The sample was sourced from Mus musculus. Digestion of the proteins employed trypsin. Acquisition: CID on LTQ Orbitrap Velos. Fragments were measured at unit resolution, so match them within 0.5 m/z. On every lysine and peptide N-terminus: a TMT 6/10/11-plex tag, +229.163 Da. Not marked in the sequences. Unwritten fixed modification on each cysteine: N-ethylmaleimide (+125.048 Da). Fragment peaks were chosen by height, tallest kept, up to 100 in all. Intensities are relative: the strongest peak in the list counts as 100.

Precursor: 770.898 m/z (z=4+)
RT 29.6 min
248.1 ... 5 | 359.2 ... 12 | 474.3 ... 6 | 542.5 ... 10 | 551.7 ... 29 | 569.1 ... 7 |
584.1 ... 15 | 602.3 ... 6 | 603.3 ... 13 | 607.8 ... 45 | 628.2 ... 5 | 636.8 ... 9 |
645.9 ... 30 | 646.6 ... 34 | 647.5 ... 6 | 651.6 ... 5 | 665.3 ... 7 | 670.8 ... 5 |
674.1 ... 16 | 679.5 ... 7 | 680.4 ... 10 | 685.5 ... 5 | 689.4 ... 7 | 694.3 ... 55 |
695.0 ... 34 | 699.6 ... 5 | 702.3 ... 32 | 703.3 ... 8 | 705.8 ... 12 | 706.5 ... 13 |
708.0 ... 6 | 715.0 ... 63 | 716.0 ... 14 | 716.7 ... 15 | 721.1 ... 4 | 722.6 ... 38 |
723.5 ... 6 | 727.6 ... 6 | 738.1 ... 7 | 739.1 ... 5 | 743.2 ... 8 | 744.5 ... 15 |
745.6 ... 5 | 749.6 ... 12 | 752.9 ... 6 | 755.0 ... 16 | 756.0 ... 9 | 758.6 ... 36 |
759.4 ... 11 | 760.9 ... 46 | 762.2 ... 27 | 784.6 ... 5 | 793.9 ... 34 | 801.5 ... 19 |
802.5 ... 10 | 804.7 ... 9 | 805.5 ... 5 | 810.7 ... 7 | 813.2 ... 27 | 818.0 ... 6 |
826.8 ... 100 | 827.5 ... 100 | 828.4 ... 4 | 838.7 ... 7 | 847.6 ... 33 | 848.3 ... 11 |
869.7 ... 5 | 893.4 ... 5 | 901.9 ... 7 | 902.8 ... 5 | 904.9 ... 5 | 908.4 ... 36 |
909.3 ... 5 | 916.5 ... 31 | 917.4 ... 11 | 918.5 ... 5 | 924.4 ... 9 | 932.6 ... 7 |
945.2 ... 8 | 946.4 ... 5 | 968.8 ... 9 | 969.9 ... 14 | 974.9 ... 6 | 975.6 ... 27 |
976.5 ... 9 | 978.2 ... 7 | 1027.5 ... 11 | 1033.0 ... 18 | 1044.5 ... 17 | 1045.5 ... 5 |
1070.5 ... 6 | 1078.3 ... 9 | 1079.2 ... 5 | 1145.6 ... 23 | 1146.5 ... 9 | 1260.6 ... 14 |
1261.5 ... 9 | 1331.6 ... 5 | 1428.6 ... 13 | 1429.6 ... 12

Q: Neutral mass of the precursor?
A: By the relation M = (m/z − 1.00728) × 4, M is 3079.563 Da.

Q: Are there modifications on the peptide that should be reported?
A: No, nothing to report.

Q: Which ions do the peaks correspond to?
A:
mz,ion
359.2,y3 or b1
474.3,y4
551.7,b12(3+)
602.3,b4
603.3,y5
607.8,b14(3+)
636.8,b8(2+)
689.4,b5
694.3,b9(2+)
702.3,y6
703.3,y6+i
705.8,y13-H2O(2+)
715.0,y13(2+)
722.6,b17(3+)
758.6,b11(2+)
760.9,b18(3+)
793.9,b19(3+)
801.5,y7
802.5,y7+i
818.0,b12-H2O(2+)
826.8,b12(2+) or b20(3+)
847.6,y16(2+)
904.9,y17(2+)
908.4,y24(3+) or b22(3+)
916.5,y8
917.4,y8+i
969.9,y18(2+)
1027.5,y9-NH3
1044.5,y9
1045.5,y9+i
1145.6,y10
1146.5,y10+i
1260.6,y11
1261.5,y11+i
1331.6,y12
1428.6,y13
1429.6,y13+i

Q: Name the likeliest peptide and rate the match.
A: EGSVSPKEDGAHPADTQDVVEDALR 99%